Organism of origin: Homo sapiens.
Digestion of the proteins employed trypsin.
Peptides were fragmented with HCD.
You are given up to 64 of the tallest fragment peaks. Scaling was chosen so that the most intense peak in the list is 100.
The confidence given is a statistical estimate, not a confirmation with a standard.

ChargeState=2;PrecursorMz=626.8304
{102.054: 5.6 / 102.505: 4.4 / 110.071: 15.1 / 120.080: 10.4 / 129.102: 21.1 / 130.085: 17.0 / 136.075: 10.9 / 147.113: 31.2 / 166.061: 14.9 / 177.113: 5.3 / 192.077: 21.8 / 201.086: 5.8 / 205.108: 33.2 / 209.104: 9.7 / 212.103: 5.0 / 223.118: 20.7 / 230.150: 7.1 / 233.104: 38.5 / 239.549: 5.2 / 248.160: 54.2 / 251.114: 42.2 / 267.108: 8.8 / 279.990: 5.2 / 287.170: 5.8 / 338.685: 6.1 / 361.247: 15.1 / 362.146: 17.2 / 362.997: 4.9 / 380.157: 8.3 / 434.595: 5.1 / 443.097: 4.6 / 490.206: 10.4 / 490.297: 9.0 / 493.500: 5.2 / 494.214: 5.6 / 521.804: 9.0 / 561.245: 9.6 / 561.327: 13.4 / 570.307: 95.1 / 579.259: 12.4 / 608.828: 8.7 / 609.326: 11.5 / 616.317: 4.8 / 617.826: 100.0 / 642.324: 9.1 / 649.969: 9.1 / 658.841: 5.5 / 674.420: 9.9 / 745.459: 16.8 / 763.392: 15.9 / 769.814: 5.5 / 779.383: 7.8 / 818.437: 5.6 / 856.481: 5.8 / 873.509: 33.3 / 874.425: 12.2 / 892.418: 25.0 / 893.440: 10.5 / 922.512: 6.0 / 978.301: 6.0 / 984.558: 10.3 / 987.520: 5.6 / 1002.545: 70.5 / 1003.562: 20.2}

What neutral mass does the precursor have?
1251.646 Da, which is the difference m/z − 1.00728 multiplied by 2.

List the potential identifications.
[Acetyl]-AHEQALAELTK
Estimated confidence: secure, 99%
Runners-up: none in contention

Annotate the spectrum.
imm E 102.054, imm H 110.071, y1-H2O 129.102, y1-NH3 130.085, y1 147.113, int AE 201.086, a2 223.118, y2-H2O 230.150, b2-H2O 233.104, y2 248.160, b2 251.114, int HE 267.108, y3 361.247, b3-H2O 362.146, b3 380.157, b4-H2O 490.206, y4 490.297, b5-H2O 561.245, y5 561.327, y10^2 570.307, b5 579.259, parent-H2O^2 617.826, y6 674.420, y7 745.459, y8-NH3 856.481, y8 873.509, b8 892.418, y9 1002.545

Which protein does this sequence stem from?
Superkiller complex protein 2 (SKIC2, Q15477), residues 781 to 791.

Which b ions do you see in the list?
b2, b3, b5 and b8.